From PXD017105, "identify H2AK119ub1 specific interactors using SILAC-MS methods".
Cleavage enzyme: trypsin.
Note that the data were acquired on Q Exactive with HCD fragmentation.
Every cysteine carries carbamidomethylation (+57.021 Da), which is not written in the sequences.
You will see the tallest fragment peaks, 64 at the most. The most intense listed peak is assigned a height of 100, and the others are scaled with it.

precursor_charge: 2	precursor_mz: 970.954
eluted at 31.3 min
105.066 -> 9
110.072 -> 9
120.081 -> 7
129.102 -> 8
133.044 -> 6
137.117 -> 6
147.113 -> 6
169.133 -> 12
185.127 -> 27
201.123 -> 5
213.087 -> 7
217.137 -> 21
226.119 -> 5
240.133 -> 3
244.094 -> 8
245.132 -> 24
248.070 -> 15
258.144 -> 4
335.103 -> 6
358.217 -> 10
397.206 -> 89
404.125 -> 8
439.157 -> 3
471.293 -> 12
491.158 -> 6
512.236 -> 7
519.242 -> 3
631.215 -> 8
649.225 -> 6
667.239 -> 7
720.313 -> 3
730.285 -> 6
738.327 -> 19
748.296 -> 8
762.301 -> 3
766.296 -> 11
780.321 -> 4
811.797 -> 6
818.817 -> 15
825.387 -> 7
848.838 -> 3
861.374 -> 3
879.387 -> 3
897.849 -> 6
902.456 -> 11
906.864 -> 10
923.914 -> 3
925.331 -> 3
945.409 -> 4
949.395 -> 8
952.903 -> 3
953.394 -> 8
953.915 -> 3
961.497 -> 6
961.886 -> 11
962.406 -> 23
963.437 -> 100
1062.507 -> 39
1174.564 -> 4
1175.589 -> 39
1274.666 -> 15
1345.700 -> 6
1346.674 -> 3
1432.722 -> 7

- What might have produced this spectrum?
  SCSSSSAVIVPQPEDPDR[Label:13C(6)15N(4)] (fairly high)

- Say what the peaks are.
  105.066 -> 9 [?]
110.072 -> 9 [?]
120.081 -> 7 [?]
129.102 -> 8 [?]
133.044 -> 6 [imm C(cam)]
137.117 -> 6 [?]
147.113 -> 6 [?]
169.133 -> 12 [?]
185.127 -> 27 [y1]
201.123 -> 5 [?]
213.087 -> 7 [internal DP]
217.137 -> 21 [?]
226.119 -> 5 [internal PQ]
240.133 -> 3 [internal SAV-H2O]
244.094 -> 8 [?]
245.132 -> 24 [?]
248.070 -> 15 [b2]
258.144 -> 4 [internal SAV]
335.103 -> 6 [b3]
358.217 -> 10 [?]
397.206 -> 89 [y3]
404.125 -> 8 [b4-H2O]
439.157 -> 3 [?]
471.293 -> 12 [?]
491.158 -> 6 [b5-H2O]
512.236 -> 7 [y4]
519.242 -> 3 [?]
631.215 -> 8 [?]
649.225 -> 6 [b7-H2O]
667.239 -> 7 [b7]
720.313 -> 3 [y6-H2O]
730.285 -> 6 [?]
738.327 -> 19 [y6]
748.296 -> 8 [b8-H2O]
762.301 -> 3 [?]
766.296 -> 11 [b8]
780.321 -> 4 [?]
811.797 -> 6 [?]
818.817 -> 15 [?]
825.387 -> 7 [?]
848.838 -> 3 [?]
861.374 -> 3 [b9-H2O]
879.387 -> 3 [b9]
897.849 -> 6 [?]
902.456 -> 11 [?]
906.864 -> 10 [?]
923.914 -> 3 [?]
925.331 -> 3 [?]
945.409 -> 4 [?]
949.395 -> 8 [?]
952.903 -> 3 [?]
953.394 -> 8 [?]
953.915 -> 3 [?]
961.497 -> 6 [?]
961.886 -> 11 [?]
962.406 -> 23 [?]
963.437 -> 100 [y8]
1062.507 -> 39 [y9]
1174.564 -> 4 [?]
1175.589 -> 39 [y10]
1274.666 -> 15 [y11]
1345.700 -> 6 [y12]
1346.674 -> 3 [?]
1432.722 -> 7 [y13]

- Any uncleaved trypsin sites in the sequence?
  There are none.

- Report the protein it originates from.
  E3 ubiquitin-protein ligase TRIP12 (TRIP12, Q14669), residues 34 to 51.